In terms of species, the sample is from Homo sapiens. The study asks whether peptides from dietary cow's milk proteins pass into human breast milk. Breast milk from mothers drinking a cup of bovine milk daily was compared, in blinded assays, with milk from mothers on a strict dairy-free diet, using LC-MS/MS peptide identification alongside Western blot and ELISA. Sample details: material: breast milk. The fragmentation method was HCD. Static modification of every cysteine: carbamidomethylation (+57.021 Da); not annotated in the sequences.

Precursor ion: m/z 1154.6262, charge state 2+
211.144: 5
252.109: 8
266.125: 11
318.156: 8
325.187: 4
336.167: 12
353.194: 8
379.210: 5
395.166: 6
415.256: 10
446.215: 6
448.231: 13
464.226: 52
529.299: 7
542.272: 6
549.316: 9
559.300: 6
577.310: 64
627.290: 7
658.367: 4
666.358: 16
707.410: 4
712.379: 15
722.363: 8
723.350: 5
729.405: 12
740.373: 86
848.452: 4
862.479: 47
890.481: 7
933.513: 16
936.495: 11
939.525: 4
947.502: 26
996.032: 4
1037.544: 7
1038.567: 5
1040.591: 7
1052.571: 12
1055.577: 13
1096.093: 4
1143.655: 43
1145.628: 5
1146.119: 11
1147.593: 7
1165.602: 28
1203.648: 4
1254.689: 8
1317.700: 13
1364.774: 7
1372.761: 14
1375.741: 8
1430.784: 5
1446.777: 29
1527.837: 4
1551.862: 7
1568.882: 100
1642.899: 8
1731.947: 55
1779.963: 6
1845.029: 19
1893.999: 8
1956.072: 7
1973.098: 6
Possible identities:
  PTHQIYPVTQPLAPVHNPISV | 99%
Modified residues: none
Theoretical neutral mass: 2307.2376 Da
Bonds covered: 16 of 20
Protein match: Beta-casein (CSN2, P05814)
Residues: 206-226
Protein's organism: Homo sapiens
Precursor neutral mass: 2307.238 Da
Annotated peaks:
211.144: 5 int PL
252.109: 8 int HN
266.125: 11 int HQ
318.156: 8 b3-H2O
325.187: 4 int NPI
336.167: 12 b3
353.194: 8 ?
379.210: 5 int HQI
395.166: 6 ?
415.256: 10 y4
446.215: 6 b4-H2O
448.231: 13 int PVHN
464.226: 52 b4
529.299: 7 y5
542.272: 6 int HQIY
549.316: 9 a5
559.300: 6 b5-H2O
577.310: 64 b5
627.290: 7 ?
658.367: 4 int PVHNPI
666.358: 16 y6
707.410: 4 ?
712.379: 15 a6
722.363: 8 b6-H2O
723.350: 5 b6-NH3
729.405: 12 ?
740.373: 86 b6
848.452: 4 ?
862.479: 47 y8
890.481: 7 b16^2+
933.513: 16 y9
936.495: 11 b8
939.525: 4 ?
947.502: 26 b17^2+
996.032: 4 b18^2+
1037.544: 7 b9
1038.567: 5 ?
1040.591: 7 ?
1052.571: 12 b19^2+
1055.577: 13 y19^2+
1096.093: 4 b20^2+
1143.655: 43 y11
1145.628: 5 p-H2O^2+
1146.119: 11 p-NH3^2+
1147.593: 7 b10-H2O
1165.602: 28 b10
1203.648: 4 ?
1254.689: 8 y12-NH3
1317.700: 13 ?
1364.774: 7 ?
1372.761: 14 y13
1375.741: 8 b12
1430.784: 5 ?
1446.777: 29 b13
1527.837: 4 ?
1551.862: 7 y15-NH3
1568.882: 100 y15
1642.899: 8 b15
1731.947: 55 y16
1779.963: 6 b16
1845.029: 19 y17
1893.999: 8 b17
1956.072: 7 y18-NH3
1973.098: 6 y18